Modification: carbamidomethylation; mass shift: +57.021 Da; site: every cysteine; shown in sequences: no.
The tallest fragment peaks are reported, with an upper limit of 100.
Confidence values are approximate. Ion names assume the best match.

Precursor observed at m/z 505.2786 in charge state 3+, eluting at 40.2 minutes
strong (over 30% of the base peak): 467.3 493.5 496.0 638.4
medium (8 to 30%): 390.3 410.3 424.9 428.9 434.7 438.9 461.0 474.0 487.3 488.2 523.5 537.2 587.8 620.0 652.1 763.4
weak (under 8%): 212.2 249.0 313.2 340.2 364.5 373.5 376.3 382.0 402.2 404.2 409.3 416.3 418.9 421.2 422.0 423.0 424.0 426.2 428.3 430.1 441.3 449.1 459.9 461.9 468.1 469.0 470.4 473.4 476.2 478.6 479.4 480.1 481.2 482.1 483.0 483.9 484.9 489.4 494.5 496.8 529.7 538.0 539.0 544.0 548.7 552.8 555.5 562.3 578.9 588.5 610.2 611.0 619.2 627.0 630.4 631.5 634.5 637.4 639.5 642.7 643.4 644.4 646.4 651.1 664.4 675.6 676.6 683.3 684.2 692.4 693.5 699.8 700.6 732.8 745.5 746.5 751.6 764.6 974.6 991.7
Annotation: {"y3": 313.2, "y4": 410.3, "y5": 523.5, "y6": 638.4, "y7": 751.6, "y10²⁺": 537.2, "y11²⁺": 587.8, "y12²⁺": 652.1, "y13³⁺": 467.3, "b2": 212.2, "b3": 340.2, "b4": 441.3, "b6": 634.5, "b7": 763.4, "b8²⁺": 438.9, "b9²⁺": 496.0, "b9-H2O²⁺": 487.3, "y6+i": 639.5}
Ranking: {"NPQTGK[+8.0142]EIDIPASK[+8.0142]": "99%"}
Chemical formula: C52[13C]12H108N14[15N]4O23
Calculated mass: 1512.8119 Da
Intensity explained: 43%
Bond coverage: 10 of 13
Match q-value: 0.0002
From protein: DNA-binding protein HU (hup, Q99U17)
Residues: 62-75
Residues the ladder does not order: G5-K6, A12-K14

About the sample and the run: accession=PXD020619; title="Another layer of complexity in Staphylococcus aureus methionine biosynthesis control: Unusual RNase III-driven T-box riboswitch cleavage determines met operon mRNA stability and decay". Sample: Staphylococcus aureus subsp. aureus str. Newman. The proteins had been digested by trypsin. Fragmented using CID. Low-resolution MS/MS; allow 0.5 m/z on fragment masses.